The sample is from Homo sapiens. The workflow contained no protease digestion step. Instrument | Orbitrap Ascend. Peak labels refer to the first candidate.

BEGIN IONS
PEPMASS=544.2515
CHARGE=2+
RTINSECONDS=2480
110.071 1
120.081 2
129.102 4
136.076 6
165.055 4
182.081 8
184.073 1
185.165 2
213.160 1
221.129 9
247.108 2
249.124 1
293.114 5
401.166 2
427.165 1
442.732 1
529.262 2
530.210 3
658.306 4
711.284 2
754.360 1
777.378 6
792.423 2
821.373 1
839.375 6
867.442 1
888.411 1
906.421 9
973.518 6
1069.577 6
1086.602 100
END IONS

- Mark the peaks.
  221.129 a2; 906.421 b8; 182.081 y1; 839.375 y7; 777.378 b7; 136.076 immonium Y; 293.114 y2-H2O; 530.210 PSSEE internal; 711.284 y6; 401.166 PSSE internal; 120.081 immonium F; 821.373 y7-H2O; 888.411 b8-H2O; 249.124 b2

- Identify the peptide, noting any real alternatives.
  TFKPSSEEY
Reliability: very high, 99%

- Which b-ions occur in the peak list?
  b2, b7 and b8.